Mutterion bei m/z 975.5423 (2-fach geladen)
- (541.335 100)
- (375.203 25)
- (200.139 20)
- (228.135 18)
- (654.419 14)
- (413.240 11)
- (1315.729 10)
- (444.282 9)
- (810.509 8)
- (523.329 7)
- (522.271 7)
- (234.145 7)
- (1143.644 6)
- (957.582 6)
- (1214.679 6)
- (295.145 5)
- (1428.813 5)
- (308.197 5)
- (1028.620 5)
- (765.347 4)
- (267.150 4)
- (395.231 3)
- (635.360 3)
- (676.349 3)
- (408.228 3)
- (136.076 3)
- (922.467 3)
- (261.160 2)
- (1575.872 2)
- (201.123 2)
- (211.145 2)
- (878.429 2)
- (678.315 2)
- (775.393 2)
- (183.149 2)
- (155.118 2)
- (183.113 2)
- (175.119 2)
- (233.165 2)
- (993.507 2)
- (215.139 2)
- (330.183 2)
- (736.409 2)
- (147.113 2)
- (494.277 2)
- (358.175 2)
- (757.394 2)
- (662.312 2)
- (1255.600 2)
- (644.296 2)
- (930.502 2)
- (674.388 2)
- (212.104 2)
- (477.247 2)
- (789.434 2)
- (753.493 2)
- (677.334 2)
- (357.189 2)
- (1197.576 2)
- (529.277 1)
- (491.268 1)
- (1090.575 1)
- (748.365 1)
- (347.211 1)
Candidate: NIFFLTADAFGVLPPISK
Match confidence: 0.99
Not ruled out: nothing close
PTMs: none | Elemental formula: C95H144N20O24 | Calculated monoisotopic mass: 1949.0662 Da | Mass error: +2.0 ppm | Bonds covered: 15 of 17 | Observed mass: 1949.070 Da
Matched peaks:
- (541.335 100) (y5)
- (375.203 25) (b3)
- (200.139 20) (a2)
- (228.135 18) (b2)
- (654.419 14) (y6)
- (413.240 11) (unassigned)
- (1315.729 10) (y13)
- (444.282 9) (y4)
- (810.509 8) (y8)
- (523.329 7) (y5-H2O)
- (522.271 7) (b4)
- (234.145 7) (y2)
- (1143.644 6) (y11)
- (957.582 6) (y9)
- (1214.679 6) (y12)
- (295.145 5) (FF internal)
- (1428.813 5) (y14)
- (308.197 5) (LPP internal)
- (1028.620 5) (y10)
- (765.347 4) (unassigned)
- (267.150 4) (FF-CO internal)
- (395.231 3) (PPIS internal)
- (635.360 3) (b5)
- (676.349 3) (unassigned)
- (408.228 3) (IFF internal)
- (136.076 3) (unassigned)
- (922.467 3) (b8)
- (261.160 2) (IF internal)
- (1575.872 2) (y15)
- (201.123 2) (IS internal)
- (211.145 2) (LP internal)
- (878.429 2) (unassigned)
- (678.315 2) (unassigned)
- (775.393 2) (unassigned)
- (183.149 2) (LP-CO internal)
- (155.118 2) (unassigned)
- (183.113 2) (IS-H2O internal)
- (175.119 2) (unassigned)
- (233.165 2) (IF-CO internal)
- (993.507 2) (b9)
- (215.139 2) (LT internal)
- (330.183 2) (unassigned)
- (736.409 2) (b6)
- (147.113 2) (y1)
- (494.277 2) (a4)
- (358.175 2) (b3-NH3)
- (757.394 2) (unassigned)
- (662.312 2) (unassigned)
- (1255.600 2) (unassigned)
- (644.296 2) (unassigned)
- (930.502 2) (unassigned)
- (674.388 2) (unassigned)
- (212.104 2) (unassigned)
- (477.247 2) (unassigned)
- (789.434 2) (b7-H2O)
- (753.493 2) (y7)
- (677.334 2) (unassigned)
- (357.189 2) (b3-H2O)
- (1197.576 2) (unassigned)
- (529.277 1) (unassigned)
- (491.268 1) (unassigned)
- (1090.575 1) (unassigned)
- (748.365 1) (unassigned)
- (347.211 1) (a3)

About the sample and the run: Sample species: Maribacter sp. MAR_2009_72. Sample details: strain: MAR_2009_72 (DSM 29384); material: cells; medium: HaHa_100V with 0.3 g/L casamino acids; treatment: galactose; dose: 2 g/L; time: harvest at OD600 0.25. For digestion, trypsin was used. The spectra come from Q Exactive HF, and fragmentation was by HCD.